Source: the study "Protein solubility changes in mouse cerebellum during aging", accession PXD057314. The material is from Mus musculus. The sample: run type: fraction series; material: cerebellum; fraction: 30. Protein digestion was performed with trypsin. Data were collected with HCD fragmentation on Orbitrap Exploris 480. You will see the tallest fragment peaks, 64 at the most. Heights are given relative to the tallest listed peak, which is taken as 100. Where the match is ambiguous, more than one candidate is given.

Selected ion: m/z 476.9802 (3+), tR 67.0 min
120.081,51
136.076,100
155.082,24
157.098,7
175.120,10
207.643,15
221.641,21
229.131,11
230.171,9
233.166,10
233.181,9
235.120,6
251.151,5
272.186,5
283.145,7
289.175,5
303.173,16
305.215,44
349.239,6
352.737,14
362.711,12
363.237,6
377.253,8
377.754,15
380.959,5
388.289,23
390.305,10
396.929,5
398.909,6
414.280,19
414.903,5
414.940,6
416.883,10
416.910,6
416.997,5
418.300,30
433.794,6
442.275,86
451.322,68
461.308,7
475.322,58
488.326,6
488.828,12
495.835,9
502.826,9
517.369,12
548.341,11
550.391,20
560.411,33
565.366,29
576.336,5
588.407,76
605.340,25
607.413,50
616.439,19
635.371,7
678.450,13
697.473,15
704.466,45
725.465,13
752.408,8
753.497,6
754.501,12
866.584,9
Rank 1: [TMTpro]-LGLHPGVK[TMTpro], probability 99%
Formula: C54[13C]14H115N13[15N]4O15
Mass error: +5.5 ppm
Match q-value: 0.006
Protein's organism: Mus musculus
Neutral mass: 1427.919 Da
Labelled peaks: b3 588.407, y1 451.322, b2 475.322, y3 607.413, y4 704.466, whole tag 305.215, a3 560.411, b1 418.300, y2 550.391, a4 697.473, y4 2+ 352.737, b4 725.465, a1 390.305, b4 2+ 363.237